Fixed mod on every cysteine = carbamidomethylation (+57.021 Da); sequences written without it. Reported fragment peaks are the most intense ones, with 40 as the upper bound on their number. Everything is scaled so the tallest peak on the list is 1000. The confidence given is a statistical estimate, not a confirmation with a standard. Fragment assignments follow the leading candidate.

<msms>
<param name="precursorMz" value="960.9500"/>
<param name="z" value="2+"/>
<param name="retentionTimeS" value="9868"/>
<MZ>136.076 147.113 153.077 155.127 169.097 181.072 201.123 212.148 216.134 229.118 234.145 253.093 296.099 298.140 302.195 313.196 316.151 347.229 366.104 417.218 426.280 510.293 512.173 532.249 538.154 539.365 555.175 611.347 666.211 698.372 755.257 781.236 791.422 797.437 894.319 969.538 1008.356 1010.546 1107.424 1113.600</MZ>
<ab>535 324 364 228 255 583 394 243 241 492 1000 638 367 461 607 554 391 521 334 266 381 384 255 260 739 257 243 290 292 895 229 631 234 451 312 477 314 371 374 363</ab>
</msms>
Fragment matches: imm. Y = 136.08; y1 = 147.11; a1 = 153.08; b1 = 181.07; int. IS = 201.12; y2-H2O = 216.13; int. DI = 229.12; y2 = 234.15; b2 = 296.10; y3 = 347.23; y4 = 510.29; b5 = 555.18; y5 = 611.35; b6-NH3 = 666.21; y6 = 698.37; b7-NH3 = 781.24; y7 = 797.44; b8-NH3 = 894.32; b9-NH3 = 1008.36; y9 = 1010.55; b10-NH3 = 1107.42
Shortlist:
* [+43.0058]-HDSGDQDINVVSTYISK (very strong, 99%)
Calculated monoisotopic mass: 1919.8861 Da; Precursor error: -0.3 ppm; Matched intensity: 57%; Bonds covered: 11 of 16; Protein: 5'-nucleotidase (NT5E, P21589); Order taken from the database: S3-D5, Q6-I8, N9-V10

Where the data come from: Origin (species): Homo sapiens. Sample details: material: eutopic endometrial stromal cells; method: SILAC spike-in standard, Q Exactive LC-MS/MS. Proteins were proteolysed with trypsin. The spectra were recorded with HCD fragmentation.